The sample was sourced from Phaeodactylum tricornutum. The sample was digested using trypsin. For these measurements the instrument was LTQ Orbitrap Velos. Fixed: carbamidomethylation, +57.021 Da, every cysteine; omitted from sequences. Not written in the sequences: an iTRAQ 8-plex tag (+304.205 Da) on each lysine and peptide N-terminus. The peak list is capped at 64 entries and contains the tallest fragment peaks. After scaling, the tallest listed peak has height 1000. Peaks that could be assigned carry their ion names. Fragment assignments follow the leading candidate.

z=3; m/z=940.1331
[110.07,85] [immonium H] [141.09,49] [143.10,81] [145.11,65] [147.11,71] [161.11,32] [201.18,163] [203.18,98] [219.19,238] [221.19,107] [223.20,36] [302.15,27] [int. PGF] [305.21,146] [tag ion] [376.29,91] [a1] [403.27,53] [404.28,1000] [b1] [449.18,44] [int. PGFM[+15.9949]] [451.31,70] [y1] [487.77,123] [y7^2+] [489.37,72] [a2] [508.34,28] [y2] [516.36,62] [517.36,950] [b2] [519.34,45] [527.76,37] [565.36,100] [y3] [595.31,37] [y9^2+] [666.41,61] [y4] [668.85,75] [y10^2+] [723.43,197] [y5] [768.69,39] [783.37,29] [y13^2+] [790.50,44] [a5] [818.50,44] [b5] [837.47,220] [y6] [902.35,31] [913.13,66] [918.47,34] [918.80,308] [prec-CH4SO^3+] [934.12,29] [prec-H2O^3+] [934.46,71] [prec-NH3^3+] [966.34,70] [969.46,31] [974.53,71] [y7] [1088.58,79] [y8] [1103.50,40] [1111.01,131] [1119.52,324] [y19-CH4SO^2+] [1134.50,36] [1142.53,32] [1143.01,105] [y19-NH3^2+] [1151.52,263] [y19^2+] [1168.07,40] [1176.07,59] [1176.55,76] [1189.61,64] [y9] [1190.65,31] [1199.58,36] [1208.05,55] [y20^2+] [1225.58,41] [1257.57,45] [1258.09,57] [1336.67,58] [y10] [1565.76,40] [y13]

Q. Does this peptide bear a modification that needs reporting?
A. Yes, it carries oxidation on M6.

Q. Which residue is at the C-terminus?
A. K (lysine).

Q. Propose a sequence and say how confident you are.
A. VIPGFM[+15.9949]CQGGDFTNHNGTGGK
ID confidence: very high

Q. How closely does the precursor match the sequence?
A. Theoretical m/z = 940.1335, thus error = -0.5 ppm.

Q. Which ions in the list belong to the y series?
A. y1, y2, y3, y4, y5, y6, y7, y8, y9, y10, y13, y19 and y20.

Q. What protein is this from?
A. Peptidyl-prolyl cis-trans isomerase (PHATRDRAFT_43152, B7FQT3), residues 56 to 76 (shared; other genes: 1).